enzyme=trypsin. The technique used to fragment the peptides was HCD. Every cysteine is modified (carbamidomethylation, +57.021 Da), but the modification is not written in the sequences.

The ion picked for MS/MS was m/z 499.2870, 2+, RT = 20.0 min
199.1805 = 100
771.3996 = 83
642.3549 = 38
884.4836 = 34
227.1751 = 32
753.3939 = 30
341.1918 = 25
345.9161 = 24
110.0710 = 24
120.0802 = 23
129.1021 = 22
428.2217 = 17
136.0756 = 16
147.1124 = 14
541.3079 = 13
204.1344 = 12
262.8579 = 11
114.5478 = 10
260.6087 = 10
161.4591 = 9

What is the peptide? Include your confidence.
ILETLSHGK [0.99]

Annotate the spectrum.
110.0710: immonium H; 129.1021: y1-H2O; 147.1124: y1; 199.1805: a2; 204.1344: y2; 227.1751: b2; 341.1918: y3; 428.2217: y4; 541.3079: y5; 642.3549: y6; 753.3939: y7-H2O; 771.3996: y7; 884.4836: y8

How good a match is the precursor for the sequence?
Theoretical m/z 499.2875; mass error -0.9 ppm.

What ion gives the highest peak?
m/z: 199.1805 | Ion: a2 | Description: the first 2 residues (IL), charge 1+, minus CO